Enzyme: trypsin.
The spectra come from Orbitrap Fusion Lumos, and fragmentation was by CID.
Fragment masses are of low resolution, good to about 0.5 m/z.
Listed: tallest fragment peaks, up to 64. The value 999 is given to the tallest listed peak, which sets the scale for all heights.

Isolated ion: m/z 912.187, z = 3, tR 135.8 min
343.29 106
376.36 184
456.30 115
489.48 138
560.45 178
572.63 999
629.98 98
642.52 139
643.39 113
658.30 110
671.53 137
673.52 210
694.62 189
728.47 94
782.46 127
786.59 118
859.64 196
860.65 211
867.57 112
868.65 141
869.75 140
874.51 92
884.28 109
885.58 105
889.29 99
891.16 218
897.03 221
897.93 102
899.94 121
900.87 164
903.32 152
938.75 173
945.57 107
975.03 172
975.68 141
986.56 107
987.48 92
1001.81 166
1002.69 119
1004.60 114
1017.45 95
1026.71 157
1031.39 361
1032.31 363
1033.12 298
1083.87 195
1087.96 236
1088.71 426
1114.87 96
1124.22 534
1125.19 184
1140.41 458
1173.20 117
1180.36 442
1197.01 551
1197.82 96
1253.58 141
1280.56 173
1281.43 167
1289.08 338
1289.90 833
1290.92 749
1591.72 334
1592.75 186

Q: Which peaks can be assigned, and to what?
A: y1 (376.36), y2 (489.48), y3 (560.45), y4 (673.52), y5 (786.59), y6++ (572.63), y7++ (629.98), y8++ (694.62), y12++ (938.75), y16++ (1140.41), y17++ (1197.01), b1 (343.29), b2 (456.30), b4 (671.53), b5 (728.47), b6 (859.64), b12 (1591.72), b13++ (975.03), b14++ (1031.39), b17++ (1180.36), b16-H2O++ (1114.87), b12 isotope (1592.75)

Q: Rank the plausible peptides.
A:
- [+229.1629]-LLSQGMTEEEEDK[+229.1629]LLALK[+229.1629], 0.99

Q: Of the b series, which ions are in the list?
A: b1, b2, b4, b5, b6, b12, b13, b14 and b17.

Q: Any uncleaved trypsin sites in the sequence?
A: 1, C-terminal to K13.

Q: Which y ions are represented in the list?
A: y1, y2, y3, y4, y5, y6, y7, y8, y12, y16 and y17.

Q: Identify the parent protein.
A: Phosphoinositide 3-kinase regulatory subunit 4 (PIK3R4, Q99570), residues 774 to 791.